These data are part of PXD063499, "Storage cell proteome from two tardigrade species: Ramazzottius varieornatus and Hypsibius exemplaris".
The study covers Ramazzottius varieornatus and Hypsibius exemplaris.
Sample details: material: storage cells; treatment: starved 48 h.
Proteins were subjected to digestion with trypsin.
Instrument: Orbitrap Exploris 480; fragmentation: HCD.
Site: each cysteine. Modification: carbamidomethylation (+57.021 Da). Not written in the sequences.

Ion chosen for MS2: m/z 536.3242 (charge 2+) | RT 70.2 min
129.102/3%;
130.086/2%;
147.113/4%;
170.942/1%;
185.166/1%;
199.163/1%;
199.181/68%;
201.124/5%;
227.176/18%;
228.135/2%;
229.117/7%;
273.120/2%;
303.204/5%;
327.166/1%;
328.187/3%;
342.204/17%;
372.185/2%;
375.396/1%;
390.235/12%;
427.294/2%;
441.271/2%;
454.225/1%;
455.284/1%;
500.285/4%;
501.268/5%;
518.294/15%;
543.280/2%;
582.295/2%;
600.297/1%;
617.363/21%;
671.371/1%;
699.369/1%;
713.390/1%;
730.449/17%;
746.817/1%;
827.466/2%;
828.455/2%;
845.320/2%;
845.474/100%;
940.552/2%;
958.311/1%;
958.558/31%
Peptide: ILDLVQSGVK, very high
Mods: none; Bond coverage: 8 of 9; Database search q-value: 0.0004; Organism: Hypsibius exemplaris; Order not shown by the fragments: G8-V9
Fragment annotation:
ion	m/z
y1-H2O	129.10
y1-NH3	130.09
y1	147.11
a2	199.18
int LD-CO	201.12
b2	227.18
int VQ	228.14
int LD	229.12
int QSG	273.12
y3	303.20
int DLV	328.19
b3	342.20
y4	390.24
a4	427.29
int LDLV	441.27
b4	455.28
y5-H2O	500.29
y5-NH3	501.27
y5	518.29
y6	617.36
y7	730.45
y8-H2O	827.47
y8-NH3	828.46
y8	845.47
y9-H2O	940.55
y9	958.56